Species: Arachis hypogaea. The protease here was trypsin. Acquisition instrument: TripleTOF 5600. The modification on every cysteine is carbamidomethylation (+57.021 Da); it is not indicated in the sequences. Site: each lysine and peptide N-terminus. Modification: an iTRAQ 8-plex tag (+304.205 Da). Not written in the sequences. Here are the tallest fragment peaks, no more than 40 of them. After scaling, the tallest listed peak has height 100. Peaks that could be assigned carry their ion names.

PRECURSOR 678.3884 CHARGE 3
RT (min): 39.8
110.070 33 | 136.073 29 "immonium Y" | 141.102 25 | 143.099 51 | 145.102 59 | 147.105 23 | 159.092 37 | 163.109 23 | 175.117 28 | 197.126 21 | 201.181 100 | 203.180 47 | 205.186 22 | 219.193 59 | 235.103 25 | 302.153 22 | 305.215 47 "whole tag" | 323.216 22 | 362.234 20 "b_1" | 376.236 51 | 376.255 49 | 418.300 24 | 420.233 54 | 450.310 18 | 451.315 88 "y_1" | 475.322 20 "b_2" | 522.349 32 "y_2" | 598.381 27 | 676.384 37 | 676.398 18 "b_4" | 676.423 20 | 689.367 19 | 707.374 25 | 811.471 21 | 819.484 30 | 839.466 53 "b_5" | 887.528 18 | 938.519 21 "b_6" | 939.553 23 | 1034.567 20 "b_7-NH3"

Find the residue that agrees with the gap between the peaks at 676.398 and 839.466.
With a residue mass of 163.063, tyrosine (Y) matches the gap of 163.068.

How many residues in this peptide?
The peptide is 13 residues long.

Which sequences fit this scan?
1. GISNYVLVTMEAK | 99%

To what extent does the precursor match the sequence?
The theoretical value, m/z 678.3902, yields a relative error of -2.7 ppm.

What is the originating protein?
Cupin type-1 domain-containing protein (Ahy_A06g026466, A0A445CKJ3), residues 117 to 129.

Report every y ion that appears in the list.
y1 and y2.